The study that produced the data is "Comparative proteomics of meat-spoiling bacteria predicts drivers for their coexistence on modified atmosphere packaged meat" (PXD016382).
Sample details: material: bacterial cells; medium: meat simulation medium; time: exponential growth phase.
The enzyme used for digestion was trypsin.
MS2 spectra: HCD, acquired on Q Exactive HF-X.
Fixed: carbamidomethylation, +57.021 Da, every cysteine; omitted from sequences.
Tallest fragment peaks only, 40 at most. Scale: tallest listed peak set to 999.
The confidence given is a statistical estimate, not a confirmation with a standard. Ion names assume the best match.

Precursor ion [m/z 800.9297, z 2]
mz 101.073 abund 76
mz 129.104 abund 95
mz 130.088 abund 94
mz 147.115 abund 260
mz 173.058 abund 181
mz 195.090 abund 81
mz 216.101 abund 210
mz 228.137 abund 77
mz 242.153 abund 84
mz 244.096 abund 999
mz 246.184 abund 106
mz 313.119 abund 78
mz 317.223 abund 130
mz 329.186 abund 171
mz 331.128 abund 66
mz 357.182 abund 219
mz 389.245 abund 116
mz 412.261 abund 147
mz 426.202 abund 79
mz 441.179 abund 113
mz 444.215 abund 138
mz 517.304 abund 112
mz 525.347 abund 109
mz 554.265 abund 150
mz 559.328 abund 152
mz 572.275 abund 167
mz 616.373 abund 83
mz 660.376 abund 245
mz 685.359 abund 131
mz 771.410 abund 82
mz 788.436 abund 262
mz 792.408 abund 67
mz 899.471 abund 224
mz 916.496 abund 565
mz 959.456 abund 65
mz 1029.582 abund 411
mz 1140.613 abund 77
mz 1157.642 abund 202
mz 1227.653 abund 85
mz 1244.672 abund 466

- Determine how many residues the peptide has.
  Residues: 15.

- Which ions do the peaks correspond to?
  147.115 y1 | 246.184 y2 | 317.223 y3 | 559.328 y5 | 660.376 y6 | 788.436 y7 | 916.496 y8 | 1029.582 y9 | 1157.642 y10 | 1244.672 y11 | 173.058 b2 | 244.096 b3 | 357.182 b4 | 444.215 b5 | 572.275 b6 | 685.359 b7 | 129.104 y1-H2O | 130.088 y1-NH3 | 771.410 y7-NH3 | 899.471 y8-NH3 | 1140.613 y10-NH3 | 1227.653 y11-NH3 | 426.202 b5-H2O | 554.265 b6-H2O | 216.101 a3 | 329.186 a4 | 792.408 precursor-NH3++ | 242.153 int. QI | 101.073 immonium Q

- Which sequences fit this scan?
  DGALSQIQQTNQAVK
Match confidence: confident

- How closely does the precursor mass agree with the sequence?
  Using the theoretical m/z of 800.9181, one obtains an error of +14.5 ppm.

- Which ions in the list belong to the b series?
  b2, b3, b4, b5, b6 and b7.